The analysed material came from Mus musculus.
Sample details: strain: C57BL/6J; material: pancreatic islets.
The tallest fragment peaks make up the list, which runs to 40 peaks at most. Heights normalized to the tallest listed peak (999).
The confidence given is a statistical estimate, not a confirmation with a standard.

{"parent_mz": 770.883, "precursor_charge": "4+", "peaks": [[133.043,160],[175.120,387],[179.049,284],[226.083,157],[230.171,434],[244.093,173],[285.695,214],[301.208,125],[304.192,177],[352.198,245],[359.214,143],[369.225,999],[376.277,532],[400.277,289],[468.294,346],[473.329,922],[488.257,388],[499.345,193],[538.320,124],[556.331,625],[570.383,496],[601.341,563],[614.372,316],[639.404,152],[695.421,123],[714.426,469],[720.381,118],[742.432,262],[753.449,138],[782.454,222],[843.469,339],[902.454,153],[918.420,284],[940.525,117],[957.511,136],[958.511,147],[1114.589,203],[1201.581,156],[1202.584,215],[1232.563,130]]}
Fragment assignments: none made
Match: no peptide assigned